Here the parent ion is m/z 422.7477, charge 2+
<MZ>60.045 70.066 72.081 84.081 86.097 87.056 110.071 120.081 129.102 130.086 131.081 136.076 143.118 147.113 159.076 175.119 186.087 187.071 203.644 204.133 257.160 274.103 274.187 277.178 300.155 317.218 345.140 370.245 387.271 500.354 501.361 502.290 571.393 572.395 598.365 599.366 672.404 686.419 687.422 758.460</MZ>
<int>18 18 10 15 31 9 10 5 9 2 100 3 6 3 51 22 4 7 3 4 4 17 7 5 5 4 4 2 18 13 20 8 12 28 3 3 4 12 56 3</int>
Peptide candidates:
#1 SADALLVR (prob. 0.80)
#2 ASDALIVR (prob. 0.20)
More than one sequence is compatible with the scan.
Precursor neutral mass: 843.481 Da
Interpreted peaks, assuming the first: 60.045 -> a1, 72.081 -> imm V, 86.097 -> imm L/I, 131.081 -> a2, 159.076 -> b2, 175.119 -> y1, 187.071 -> internal-AD, 257.160 -> y2-NH3, 274.103 -> b3, 274.187 -> y2, 300.155 -> internal-DAL, 345.140 -> b4, 370.245 -> y3-NH3, 387.271 -> y3, 500.354 -> y4, 571.393 -> y5, 686.419 -> y6

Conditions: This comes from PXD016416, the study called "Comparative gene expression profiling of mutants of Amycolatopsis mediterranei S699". The biological material was derived from Amycolatopsis mediterranei S699. Recorded for this sample: material: cells. Cleaved with trypsin. Acquisition was done on Q Exactive.